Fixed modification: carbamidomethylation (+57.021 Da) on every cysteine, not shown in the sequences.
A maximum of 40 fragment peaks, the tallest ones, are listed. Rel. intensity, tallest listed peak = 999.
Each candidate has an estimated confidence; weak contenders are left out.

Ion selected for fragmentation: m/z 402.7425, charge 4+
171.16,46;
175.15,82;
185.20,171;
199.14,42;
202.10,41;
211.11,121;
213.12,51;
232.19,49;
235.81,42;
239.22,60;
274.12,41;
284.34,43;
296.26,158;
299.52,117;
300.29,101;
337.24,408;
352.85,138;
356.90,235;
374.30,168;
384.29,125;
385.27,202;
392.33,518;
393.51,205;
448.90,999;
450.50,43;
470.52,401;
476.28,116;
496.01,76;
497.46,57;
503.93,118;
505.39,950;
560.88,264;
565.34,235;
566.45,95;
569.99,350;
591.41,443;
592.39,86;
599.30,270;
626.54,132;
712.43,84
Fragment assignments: 171.16 a2, 199.14 b2, 337.24 y8^3+, 356.90 b7^2+, 392.33 y6^2+, 448.90 y7^2+, 503.93 y13^3+, 505.39 y8^2+, 560.88 y9-H2O^2+, 569.99 y9^2+, 599.30 b6, 626.54 y10^2+, 712.43 b7
Top candidate: VVSALEIILTEHRK
Confidence in the match: 99%
PTMs: none
Explained intensity: 56%
Backbone bonds with an ion: 7 of 13
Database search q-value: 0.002
From protein: Aminotransferase, class V (NWMN_1616, A0A0H3K8Z8)
Position in protein: 354-367
Organism: Staphylococcus aureus
Peptide ends: one end was not made by the enzyme

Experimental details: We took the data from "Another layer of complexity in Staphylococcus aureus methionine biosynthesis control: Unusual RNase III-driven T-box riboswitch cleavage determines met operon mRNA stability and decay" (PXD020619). This one is from Staphylococcus aureus subsp. aureus str. Newman. The proteins were cleaved with trypsin. MS2 resolution: low (0.5 m/z tolerance).